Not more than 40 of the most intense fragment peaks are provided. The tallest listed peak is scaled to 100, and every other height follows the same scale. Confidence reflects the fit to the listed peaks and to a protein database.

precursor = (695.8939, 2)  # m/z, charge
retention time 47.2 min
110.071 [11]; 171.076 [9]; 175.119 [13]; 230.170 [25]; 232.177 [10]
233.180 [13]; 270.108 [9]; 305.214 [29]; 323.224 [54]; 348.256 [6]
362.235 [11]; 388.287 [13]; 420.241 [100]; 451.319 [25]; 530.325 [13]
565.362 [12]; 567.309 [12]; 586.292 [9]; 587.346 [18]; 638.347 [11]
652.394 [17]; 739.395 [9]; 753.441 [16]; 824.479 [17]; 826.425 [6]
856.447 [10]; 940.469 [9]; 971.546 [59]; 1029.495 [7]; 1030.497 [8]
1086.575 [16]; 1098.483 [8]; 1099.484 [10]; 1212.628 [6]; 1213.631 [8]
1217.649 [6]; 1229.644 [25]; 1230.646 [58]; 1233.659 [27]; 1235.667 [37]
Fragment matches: 451.319 (y1 +K(+304.21)), 565.362 (y2 +N), 652.394 (y3 +S), 753.441 (y4 +T), 824.479 (y5 +A), 971.546 (y6 +F), 420.241 (b1 +(+304.21)-N(+0.98)), 567.309 (b2 +F), 638.347 (b3 +A), 739.395 (b4 +T), 826.425 (b5 +S), 940.469 (b6 +N), 305.214 (intact tag)
Likeliest peptide: (+304.21)-N(+0.98)FATSNK(+304.21)
ID confidence: high, 99%
Alternative assignments: none close
Modified residues: a TMTpro tag on the N-terminus, deamidation on N1 and a TMTpro tag on K7 | Calculated mass: 1389.7749 Da | Mass error: -1.2 ppm | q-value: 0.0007 | Protein: Apolipoprotein B-100 (APOB, P04114) | Protein positions: 1580-1586 | Species: Homo sapiens | Residues the ladder does not order: none

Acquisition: organism=Homo sapiens. The proteins were cleaved with trypsin. Spectra from Orbitrap Exploris 480, fragmentation method HCD.